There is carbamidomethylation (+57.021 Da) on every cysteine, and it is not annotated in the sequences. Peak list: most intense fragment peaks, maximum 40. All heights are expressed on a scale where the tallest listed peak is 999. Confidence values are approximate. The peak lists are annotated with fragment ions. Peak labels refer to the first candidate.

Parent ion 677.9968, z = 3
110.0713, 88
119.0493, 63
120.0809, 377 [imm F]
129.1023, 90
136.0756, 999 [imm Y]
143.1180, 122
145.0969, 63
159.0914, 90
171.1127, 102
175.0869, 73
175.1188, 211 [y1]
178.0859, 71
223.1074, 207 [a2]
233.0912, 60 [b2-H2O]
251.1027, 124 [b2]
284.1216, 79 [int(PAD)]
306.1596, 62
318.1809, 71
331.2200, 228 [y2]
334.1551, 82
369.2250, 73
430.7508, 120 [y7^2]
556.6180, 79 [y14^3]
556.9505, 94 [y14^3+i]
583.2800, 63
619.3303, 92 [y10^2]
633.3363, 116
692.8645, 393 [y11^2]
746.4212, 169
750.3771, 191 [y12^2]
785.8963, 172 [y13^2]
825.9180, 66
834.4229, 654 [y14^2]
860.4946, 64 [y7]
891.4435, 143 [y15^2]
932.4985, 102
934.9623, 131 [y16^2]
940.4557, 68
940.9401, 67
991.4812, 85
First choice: YSNPADFYVDLTSIDRR - 0.99
Elemental formula: C90H134N24O30 | Theoretical neutral mass: 2030.9698 Da | Precursor mass error: -0.6 ppm | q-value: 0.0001 | Order not shown by the fragments: Y8-D10, L11-D15

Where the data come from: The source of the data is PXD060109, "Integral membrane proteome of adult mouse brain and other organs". Taxonomy: Mus musculus. Proteolytic enzyme: trypsin.